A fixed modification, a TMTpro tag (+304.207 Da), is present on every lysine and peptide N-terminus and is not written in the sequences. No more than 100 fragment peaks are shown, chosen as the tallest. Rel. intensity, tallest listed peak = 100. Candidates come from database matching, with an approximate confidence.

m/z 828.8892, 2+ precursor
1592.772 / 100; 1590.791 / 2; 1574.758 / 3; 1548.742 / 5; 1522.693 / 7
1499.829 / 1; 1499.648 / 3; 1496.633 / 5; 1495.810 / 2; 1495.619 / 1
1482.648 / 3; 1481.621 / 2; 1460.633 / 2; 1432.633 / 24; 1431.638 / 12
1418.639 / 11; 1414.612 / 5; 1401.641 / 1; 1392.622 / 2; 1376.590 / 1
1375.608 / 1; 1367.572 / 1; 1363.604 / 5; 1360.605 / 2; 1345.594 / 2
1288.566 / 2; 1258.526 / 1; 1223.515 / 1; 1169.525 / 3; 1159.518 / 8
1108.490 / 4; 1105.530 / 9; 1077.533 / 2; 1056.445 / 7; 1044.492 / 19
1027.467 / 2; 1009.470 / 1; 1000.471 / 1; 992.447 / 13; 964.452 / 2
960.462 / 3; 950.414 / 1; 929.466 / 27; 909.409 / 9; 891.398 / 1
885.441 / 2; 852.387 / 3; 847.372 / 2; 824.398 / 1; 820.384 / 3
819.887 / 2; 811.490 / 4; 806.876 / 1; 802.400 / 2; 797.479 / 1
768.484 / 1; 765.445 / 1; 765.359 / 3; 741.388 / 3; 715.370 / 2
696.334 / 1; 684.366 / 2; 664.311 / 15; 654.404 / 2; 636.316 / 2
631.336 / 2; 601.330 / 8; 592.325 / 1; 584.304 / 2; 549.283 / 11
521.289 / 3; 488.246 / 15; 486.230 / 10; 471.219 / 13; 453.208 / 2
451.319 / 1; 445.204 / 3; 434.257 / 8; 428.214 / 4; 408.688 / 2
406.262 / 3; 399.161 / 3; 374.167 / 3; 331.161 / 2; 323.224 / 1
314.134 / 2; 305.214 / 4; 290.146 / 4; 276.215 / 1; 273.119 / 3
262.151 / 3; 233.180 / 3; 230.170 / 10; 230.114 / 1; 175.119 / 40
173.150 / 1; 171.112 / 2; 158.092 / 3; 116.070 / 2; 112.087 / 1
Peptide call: EDDTSGM(+15.99)LPTDR, probability 0.99
Backbone bonds with an ion: 10 of 11; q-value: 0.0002; Protein match: LIM domain only 7 (Lmo7, A0AAQ4VMW3); Neutral mass: 1655.764 Da; Order taken from the database: P9-T10
Assignments:
imm R-NH3: 112.087
y1-NH3: 158.092
y1: 175.119
y2-NH3: 273.119
y2: 290.146
intact tag: 305.214
int(PTD): 314.134
y3-NH3: 374.167
a1: 406.262
b1: 434.257
y4-NH3: 471.219
y4: 488.246
a2: 521.289
b2: 549.283
y5-NH3: 584.304
y5: 601.330
a3: 636.316
b3: 664.311
y6-CH4SO: 684.366
y7-CH4SO: 741.388
b4: 765.359
p-H2O^2+: 819.887
a5: 824.398
b5: 852.387
b6-H2O: 891.398
b6: 909.409
y9-CH4SO: 929.466
b7-CH4SO: 992.447
y10-CH4SO: 1044.492
b7: 1056.445
b8-CH4SO: 1105.530
y10: 1108.490
y11-CH4SO: 1159.518
b8: 1169.525
y11: 1223.515
b11: 1482.648

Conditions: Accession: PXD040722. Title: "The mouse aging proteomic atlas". The sample derives from Mus musculus. Protein digestion was performed with trypsin. The mass spectrometer used for acquisition was Orbitrap Fusion Lumos.